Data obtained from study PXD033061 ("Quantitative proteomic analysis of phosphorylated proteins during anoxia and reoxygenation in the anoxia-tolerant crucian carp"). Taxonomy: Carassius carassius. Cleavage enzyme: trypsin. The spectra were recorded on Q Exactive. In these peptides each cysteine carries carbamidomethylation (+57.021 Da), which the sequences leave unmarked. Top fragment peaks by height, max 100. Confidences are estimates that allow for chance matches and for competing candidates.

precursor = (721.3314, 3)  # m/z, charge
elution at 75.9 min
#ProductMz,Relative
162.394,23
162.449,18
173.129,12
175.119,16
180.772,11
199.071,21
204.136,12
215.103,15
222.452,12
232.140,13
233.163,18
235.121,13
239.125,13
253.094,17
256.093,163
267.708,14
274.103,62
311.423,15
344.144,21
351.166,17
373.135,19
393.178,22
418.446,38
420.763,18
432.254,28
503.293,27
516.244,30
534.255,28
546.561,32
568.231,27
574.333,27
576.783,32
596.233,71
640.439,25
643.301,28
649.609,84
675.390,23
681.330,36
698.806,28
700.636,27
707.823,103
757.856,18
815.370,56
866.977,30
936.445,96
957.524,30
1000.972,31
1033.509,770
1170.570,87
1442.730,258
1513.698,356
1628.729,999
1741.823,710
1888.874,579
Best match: GSEFLDVEDHPTCTAASLGR - confident, 99%
Theoretical neutral mass: 2160.9746 Da | Intensity explained: 80% | Bond coverage: 14 of 19 | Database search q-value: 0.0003 | Measured neutral mass: 2160.972 Da | Residues whose order the peaks leave open: G1-E3, T12-T14, S17-L18
Fragment assignments: 1628.729 = y15, 1033.509 = y10, 1741.823 = y16, 1888.874 = y17, 1513.698 = y14, 256.093 = b3-H2O, 707.823 = y13^2+, 936.445 = y9, 1170.570 = y11, 274.103 = b3, 576.783 = y11-H2O^2+, 516.244 = b5-H2O, 643.301 = y12^2+, 432.254 = y4, 534.255 = b5, 503.293 = y5, 574.333 = y6, 344.144 = int. DVE, 253.094 = int. DH, 175.119 = y1, 215.103 = int. DV, 235.121 = int. HP, 232.140 = y2